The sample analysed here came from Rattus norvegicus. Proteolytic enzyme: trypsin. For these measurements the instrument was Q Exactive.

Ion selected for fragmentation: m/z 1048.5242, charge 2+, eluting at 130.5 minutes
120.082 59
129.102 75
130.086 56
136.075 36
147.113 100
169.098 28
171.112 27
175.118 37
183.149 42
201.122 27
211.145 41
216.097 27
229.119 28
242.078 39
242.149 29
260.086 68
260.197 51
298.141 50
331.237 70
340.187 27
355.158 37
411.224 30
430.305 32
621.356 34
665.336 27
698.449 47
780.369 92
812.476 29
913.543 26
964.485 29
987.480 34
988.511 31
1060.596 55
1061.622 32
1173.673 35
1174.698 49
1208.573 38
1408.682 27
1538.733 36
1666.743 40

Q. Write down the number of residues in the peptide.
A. Number of residues: 18.

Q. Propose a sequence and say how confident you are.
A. FRDFVDALEDSLEEVALK
Estimated confidence: near certain, 99%

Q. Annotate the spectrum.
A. [(147.113, "y1"), (260.197, "y2"), (331.237, "y3"), (430.305, "y4"), (665.336, "b5"), (780.369, "b6"), (964.485, "b8"), (1208.573, "b10"), (1408.682, "b12"), (1666.743, "b14"), (129.102, "y1-H2O"), (130.086, "y1-NH3"), (120.082, "immonium F")]

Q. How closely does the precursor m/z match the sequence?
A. The theoretical m/z is 1048.5310, which gives an error of -6.4 ppm.

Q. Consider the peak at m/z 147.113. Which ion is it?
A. The peak at m/z 147.113 is y1: the last residue (K), charge 1+.